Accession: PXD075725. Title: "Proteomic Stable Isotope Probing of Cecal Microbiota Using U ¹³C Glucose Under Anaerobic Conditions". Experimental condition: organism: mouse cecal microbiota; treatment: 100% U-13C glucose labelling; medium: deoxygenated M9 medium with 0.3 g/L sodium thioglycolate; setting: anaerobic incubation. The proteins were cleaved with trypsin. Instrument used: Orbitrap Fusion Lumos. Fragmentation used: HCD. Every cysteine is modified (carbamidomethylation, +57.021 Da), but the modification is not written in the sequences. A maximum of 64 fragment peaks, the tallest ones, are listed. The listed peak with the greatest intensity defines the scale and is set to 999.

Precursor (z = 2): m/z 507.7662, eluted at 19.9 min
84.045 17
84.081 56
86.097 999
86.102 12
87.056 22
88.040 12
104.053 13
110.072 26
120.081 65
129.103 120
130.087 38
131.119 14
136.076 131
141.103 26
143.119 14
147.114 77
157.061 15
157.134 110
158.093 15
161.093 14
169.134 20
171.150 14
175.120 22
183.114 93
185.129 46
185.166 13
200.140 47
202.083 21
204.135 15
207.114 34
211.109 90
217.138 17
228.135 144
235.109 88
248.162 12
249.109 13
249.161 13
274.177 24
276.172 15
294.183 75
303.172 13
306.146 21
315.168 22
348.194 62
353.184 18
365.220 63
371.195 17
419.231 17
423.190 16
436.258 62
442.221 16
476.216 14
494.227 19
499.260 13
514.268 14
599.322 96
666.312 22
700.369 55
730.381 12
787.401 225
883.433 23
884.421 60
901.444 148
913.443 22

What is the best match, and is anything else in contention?
INSTYAAFK [99%]

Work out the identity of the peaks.
K-NH3 immonium = 84.08, L/I immonium = 86.10, N immonium = 87.06, F immonium = 120.08, y1-H2O = 129.10, y1-NH3 = 130.09, Y immonium = 136.08, y1 = 147.11, a2 = 200.14, internal NS = 202.08, internal YA-CO = 207.11, b2-NH3 = 211.11, b2 = 228.14, internal YA = 235.11, y2-H2O = 276.17, y2 = 294.18, internal YAA = 306.15, b3 = 315.17, y3-NH3 = 348.19, y3 = 365.22, y4-NH3 = 419.23, internal STYA = 423.19, y4 = 436.26, y8-H2O^2+ = 442.22, parent-NH3^2+ = 499.26, y5 = 599.32, y6 = 700.37, y7 = 787.40, y8-H2O = 883.43, y8-NH3 = 884.42, y8 = 901.44

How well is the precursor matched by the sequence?
Error in ppm: -0.3 (calculated m/z 507.7664).

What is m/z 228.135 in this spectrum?
The identity of the m/z 228.135 peak is b2: the first 2 residues (IN), charge 1+.

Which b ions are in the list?
b2 and b3.